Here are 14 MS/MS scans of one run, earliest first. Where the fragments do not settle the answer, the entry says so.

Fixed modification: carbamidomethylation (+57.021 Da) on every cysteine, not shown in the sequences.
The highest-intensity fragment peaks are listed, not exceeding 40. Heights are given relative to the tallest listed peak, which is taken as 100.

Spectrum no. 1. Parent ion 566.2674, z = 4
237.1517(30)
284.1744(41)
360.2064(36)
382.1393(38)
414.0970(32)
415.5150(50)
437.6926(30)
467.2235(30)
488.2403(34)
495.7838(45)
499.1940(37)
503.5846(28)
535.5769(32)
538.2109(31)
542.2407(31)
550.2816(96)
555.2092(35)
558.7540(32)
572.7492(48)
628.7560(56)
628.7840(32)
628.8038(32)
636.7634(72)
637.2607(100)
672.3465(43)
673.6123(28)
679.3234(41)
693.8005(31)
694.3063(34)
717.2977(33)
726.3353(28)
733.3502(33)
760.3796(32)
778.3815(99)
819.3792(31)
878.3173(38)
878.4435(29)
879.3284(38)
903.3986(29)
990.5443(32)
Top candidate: none found
Neutral mass: 2261.040 Da

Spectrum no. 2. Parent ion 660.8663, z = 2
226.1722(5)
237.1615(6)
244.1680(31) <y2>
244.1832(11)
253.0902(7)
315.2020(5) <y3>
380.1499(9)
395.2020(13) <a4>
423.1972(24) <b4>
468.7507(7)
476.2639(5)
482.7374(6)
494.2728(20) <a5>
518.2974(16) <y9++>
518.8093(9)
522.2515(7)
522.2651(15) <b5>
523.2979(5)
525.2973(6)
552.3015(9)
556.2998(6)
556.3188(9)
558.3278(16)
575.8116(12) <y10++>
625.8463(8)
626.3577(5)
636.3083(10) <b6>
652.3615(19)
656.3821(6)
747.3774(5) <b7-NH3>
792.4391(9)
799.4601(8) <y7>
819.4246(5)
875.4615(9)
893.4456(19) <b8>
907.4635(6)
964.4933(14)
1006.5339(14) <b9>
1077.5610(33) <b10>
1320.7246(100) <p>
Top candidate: AVDHVNKD[+14.0157]IAPK
P(correct): 80%
Lower-ranked matches: AVDHVNK[+14.0157]DIAPK - 10%
Same sequence; the site is what is uncertain.
Neutral mass: 1319.718 Da

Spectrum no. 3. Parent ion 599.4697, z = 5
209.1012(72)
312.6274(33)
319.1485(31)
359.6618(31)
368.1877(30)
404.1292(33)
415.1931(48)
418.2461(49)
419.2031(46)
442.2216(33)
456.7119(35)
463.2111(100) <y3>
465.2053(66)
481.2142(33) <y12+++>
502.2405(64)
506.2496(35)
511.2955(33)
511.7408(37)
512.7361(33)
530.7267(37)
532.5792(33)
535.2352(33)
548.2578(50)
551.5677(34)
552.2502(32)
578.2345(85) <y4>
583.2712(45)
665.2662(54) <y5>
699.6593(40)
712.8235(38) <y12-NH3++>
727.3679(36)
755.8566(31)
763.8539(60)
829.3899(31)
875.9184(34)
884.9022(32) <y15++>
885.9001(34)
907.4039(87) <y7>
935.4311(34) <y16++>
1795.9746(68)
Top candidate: SMTPHQHASFTPETHPDKGLESN[+0.9840]QCR
P(correct): 85%
Monoisotopic mass: 2992.3192 Da
Neutral mass: 2992.312 Da
Stretches of unproven order: S1-F10, P12-T14, H15-G19, L20-E21, Q24-R26

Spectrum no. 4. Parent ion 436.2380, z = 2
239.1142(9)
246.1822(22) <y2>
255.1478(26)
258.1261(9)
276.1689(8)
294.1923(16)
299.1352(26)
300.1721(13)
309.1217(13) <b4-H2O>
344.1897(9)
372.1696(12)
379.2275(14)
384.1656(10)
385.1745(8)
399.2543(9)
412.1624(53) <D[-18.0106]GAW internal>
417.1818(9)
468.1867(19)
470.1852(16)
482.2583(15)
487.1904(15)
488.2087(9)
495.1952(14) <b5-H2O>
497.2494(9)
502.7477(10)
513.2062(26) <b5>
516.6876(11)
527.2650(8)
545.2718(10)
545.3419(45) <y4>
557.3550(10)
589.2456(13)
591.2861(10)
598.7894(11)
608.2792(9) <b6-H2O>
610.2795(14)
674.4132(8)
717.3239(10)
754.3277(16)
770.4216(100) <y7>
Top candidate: TD[-18.0106]GAWIVK
P(correct): 80%
Neutral mass: 870.461 Da

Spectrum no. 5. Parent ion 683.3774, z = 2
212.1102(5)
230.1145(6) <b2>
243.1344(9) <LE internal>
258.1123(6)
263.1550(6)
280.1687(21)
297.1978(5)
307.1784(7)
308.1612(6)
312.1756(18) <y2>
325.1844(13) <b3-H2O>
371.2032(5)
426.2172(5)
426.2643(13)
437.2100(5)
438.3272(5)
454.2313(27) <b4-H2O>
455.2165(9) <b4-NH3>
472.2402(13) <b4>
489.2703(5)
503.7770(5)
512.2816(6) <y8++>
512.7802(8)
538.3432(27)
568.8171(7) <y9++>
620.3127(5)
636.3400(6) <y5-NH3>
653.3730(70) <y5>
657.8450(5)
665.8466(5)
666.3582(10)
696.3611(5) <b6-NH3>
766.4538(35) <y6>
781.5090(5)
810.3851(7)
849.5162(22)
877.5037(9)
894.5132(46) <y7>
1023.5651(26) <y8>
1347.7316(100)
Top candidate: QTLEQID[+14.0157]VIHR
P(correct): 30%
Lower-ranked matches: QTLEQIDVIHR[+14.0157] - 25%
Same sequence; the site is what is uncertain.
Neutral mass: 1364.740 Da

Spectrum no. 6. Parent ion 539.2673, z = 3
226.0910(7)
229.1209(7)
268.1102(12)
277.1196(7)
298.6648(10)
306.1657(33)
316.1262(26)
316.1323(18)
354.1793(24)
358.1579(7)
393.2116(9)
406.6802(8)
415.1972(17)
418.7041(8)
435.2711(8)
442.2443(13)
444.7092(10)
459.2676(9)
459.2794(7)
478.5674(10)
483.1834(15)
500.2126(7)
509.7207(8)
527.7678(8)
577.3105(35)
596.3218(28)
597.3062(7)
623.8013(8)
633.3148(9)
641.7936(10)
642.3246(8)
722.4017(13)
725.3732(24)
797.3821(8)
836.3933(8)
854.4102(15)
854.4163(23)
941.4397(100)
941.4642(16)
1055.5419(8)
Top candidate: unknown
Neutral mass: 1614.780 Da

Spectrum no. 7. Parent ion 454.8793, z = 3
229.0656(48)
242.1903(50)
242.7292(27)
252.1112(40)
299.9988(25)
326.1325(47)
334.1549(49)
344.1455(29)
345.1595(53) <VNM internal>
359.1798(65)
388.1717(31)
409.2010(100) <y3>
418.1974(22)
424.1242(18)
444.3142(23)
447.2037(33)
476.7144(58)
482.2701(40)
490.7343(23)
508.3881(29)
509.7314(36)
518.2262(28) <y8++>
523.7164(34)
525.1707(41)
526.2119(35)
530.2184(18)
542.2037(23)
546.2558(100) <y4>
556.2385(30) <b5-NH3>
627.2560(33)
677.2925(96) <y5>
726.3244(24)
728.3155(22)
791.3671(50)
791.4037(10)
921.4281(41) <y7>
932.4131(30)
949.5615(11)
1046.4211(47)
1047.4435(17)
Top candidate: DIVNMLMHHD[-18.0106]R
P(correct): 85%
Monoisotopic mass: 1361.6333 Da
Neutral mass: 1361.616 Da
Stretches of unproven order: D1-V3, M5-L6, H9-R11

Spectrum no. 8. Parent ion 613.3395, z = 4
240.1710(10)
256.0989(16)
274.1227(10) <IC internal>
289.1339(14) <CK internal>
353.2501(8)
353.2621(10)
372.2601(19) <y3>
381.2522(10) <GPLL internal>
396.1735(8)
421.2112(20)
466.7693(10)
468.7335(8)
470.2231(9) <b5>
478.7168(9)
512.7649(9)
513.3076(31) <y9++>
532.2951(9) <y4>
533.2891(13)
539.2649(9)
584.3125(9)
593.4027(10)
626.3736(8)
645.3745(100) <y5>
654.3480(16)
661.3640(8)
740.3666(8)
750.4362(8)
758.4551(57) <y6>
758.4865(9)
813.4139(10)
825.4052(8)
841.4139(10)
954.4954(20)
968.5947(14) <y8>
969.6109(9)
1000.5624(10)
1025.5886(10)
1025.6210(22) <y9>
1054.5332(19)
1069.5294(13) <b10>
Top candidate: SAVDPIRDTNSGLVGPLLICKPK
P(correct): 90%
Monoisotopic mass: 2449.3363 Da
Neutral mass: 2449.329 Da
Stretches of unproven order: S1-P5, I6-N10, S11-V14, P16-L17, K21-K23

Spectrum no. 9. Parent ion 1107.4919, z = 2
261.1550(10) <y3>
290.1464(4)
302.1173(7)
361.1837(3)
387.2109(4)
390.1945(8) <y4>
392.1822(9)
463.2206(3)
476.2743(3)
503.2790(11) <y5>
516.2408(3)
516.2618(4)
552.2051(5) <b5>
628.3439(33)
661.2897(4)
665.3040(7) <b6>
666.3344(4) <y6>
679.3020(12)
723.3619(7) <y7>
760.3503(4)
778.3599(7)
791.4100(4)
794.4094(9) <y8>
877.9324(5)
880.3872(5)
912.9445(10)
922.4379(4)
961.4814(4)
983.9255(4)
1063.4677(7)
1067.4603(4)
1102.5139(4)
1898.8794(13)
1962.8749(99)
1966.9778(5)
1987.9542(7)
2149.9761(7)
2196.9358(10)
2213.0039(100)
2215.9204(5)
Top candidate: SYP[+15.9949]GMITDTMFCAGYLEGGK
P(correct): 65%
Lower-ranked matches: SYPGM[+15.9949]ITDTMFCAGYLEGGK - 25%
Same sequence; the site is what is uncertain.
Neutral mass: 2212.969 Da

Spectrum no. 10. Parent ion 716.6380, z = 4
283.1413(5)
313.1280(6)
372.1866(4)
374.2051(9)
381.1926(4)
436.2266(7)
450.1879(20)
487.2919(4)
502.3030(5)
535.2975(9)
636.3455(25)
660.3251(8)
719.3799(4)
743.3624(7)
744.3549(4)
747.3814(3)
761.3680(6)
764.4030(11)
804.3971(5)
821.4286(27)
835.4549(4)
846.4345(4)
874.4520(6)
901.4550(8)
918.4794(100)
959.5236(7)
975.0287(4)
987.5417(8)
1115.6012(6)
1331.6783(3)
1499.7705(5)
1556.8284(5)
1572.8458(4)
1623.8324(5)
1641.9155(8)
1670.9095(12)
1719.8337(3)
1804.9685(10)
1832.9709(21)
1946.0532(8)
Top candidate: no reliable match
Neutral mass: 2862.523 Da

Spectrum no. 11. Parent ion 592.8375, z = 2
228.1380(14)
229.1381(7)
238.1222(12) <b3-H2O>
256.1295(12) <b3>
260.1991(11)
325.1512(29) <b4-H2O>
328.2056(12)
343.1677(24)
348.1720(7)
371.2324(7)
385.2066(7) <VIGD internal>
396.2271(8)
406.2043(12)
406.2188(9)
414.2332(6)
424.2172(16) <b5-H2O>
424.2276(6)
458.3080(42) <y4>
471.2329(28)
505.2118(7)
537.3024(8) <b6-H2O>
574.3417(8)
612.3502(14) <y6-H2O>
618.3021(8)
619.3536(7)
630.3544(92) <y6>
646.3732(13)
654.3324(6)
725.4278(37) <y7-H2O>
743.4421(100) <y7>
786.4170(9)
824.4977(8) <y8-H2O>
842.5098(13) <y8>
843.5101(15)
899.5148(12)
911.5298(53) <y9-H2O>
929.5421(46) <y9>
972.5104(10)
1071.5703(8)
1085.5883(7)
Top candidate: S[-18.0106]SVSVIGDILGR
P(correct): 10%
Lower-ranked matches: S[-18.0106]SVSVLGDILGR - 10%; SS[-18.0106]VSVIGDILGR - 10%
Neutral mass: 1183.660 Da

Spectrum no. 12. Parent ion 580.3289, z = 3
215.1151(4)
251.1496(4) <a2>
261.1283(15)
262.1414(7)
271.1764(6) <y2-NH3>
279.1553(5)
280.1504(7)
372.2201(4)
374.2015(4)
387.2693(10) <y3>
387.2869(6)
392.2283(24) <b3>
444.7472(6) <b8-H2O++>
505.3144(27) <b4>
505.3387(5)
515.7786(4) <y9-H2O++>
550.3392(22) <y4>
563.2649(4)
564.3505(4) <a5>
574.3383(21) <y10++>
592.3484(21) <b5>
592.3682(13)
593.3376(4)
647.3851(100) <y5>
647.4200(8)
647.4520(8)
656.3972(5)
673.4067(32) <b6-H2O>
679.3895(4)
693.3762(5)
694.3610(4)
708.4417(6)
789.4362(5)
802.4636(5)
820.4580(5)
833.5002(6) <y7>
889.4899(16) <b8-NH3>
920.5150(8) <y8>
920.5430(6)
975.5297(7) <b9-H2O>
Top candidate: [+27.9949]-IHLLSVQSSVPYVLR
P(correct): 85%
Monoisotopic mass: 1737.9778 Da
Neutral mass: 1737.965 Da
Stretches of unproven order: I1-L3, V6-Q7, S9-V10, V13-R15

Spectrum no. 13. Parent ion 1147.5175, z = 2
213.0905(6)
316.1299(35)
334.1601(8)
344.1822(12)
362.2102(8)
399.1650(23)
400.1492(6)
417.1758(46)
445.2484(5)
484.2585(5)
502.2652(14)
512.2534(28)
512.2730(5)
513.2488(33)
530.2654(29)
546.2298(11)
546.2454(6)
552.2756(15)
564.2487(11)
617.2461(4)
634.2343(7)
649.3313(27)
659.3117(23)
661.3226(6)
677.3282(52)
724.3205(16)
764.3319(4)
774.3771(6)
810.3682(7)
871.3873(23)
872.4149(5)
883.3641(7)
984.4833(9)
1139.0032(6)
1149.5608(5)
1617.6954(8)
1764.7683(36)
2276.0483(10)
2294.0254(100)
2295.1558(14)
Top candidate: no confident match
Neutral mass: 2293.020 Da

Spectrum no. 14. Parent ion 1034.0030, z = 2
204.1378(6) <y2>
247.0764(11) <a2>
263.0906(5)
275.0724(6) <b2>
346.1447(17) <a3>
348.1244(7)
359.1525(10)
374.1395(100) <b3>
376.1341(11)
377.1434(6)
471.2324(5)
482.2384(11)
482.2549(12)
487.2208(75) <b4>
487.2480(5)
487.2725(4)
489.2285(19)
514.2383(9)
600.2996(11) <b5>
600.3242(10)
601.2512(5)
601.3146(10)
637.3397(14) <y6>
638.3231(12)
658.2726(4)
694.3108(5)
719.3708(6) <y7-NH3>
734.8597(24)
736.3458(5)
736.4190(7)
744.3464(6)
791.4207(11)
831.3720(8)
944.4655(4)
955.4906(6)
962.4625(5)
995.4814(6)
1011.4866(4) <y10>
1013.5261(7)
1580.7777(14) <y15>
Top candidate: [+27.9949]-DMVILPEMVGSMVGVYNGK
P(correct): 40%
Neutral mass: 2065.991 Da

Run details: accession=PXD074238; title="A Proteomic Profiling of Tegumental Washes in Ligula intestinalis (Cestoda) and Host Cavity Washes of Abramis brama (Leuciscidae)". The sample: extract: PBS wash with protease inhibitors. Protease: trypsin. Instrument: timsTOF Pro.